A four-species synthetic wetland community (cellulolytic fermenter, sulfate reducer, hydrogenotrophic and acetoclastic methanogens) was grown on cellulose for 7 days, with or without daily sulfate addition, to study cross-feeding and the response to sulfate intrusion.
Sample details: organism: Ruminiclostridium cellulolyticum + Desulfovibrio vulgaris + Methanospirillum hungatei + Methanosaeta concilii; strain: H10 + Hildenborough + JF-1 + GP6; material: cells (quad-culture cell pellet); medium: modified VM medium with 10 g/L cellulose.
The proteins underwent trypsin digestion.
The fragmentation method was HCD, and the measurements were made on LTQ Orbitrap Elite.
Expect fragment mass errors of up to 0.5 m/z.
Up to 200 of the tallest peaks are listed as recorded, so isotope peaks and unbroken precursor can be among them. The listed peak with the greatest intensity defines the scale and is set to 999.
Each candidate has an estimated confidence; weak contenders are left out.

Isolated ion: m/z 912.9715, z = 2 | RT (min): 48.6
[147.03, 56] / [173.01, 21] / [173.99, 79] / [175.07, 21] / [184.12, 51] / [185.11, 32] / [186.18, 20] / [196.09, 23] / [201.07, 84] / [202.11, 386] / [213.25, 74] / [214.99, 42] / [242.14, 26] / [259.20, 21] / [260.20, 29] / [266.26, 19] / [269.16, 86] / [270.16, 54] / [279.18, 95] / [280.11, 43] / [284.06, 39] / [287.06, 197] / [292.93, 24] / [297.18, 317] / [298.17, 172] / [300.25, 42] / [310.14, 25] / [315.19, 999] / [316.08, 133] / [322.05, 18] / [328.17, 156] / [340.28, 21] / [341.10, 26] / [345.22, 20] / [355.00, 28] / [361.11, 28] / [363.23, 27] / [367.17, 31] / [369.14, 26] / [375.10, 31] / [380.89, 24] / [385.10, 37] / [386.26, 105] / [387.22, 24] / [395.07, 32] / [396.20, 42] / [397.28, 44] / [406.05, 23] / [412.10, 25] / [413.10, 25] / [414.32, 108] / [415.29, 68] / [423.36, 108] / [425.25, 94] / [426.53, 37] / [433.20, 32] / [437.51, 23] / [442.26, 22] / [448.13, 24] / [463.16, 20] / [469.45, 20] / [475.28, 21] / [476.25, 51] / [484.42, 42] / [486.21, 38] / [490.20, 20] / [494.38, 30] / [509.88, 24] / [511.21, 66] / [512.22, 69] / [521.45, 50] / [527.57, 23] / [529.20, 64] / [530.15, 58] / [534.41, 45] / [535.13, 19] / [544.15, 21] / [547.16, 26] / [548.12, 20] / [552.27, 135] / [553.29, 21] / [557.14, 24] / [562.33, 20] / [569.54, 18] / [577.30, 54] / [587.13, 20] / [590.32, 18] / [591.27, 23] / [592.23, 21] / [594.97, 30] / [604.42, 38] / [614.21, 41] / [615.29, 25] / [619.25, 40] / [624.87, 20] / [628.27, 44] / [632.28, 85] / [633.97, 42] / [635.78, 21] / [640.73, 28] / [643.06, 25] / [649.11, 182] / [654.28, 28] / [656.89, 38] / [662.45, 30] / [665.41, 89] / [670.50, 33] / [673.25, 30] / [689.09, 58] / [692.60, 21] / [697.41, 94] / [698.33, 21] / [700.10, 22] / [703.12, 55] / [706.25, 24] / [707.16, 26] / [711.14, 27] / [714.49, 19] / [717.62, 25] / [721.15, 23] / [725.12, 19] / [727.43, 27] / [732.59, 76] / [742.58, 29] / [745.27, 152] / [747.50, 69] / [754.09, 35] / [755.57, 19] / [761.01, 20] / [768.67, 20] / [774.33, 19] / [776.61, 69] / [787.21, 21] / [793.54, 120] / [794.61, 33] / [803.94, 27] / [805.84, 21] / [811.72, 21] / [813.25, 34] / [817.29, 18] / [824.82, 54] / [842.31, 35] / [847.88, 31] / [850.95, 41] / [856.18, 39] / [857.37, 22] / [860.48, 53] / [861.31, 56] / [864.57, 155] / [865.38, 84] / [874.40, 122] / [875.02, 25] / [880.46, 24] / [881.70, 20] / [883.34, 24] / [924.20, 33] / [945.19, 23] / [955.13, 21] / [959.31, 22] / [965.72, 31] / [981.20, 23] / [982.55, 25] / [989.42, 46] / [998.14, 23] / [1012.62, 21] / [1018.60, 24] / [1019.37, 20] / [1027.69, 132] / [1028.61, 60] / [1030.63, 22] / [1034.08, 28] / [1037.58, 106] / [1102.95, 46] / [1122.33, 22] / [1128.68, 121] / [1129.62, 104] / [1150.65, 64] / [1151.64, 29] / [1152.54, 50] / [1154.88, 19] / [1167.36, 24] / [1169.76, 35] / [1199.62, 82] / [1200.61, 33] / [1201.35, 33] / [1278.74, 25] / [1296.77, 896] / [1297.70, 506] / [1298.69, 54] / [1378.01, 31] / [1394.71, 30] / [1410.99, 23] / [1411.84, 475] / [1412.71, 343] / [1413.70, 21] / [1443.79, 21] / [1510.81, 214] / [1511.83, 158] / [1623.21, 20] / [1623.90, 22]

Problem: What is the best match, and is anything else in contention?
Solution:
1. NSLVDPATYAQIEYIK [very high]

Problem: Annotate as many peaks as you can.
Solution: 184.12: b2-H2O; 202.11: b2; 260.20: y2; 297.18: b3-H2O; 315.19: b3; 386.26: a4; 396.20: b4-H2O; 397.28: b4-NH3; 414.32: b4; 423.36: y3; 512.22: b5-NH3; 534.41: y4-H2O; 552.27: y4; 553.29: y4 isotope; 649.11: y11 2+; 665.41: y5; 697.41: b7; 698.33: b7 isotope; 793.54: y6; 794.61: y6 isotope; 864.57: y7; 865.38: y7 isotope; 1027.69: y8; 1028.61: y8 isotope; 1128.68: y9; 1129.62: y9 isotope; 1199.62: y10; 1200.61: y10 isotope; 1278.74: y11-H2O; 1296.77: y11; 1297.70: y11 isotope; 1411.84: y12; 1412.71: y12 isotope; 1510.81: y13; 1511.83: y13 isotope; 1623.90: y14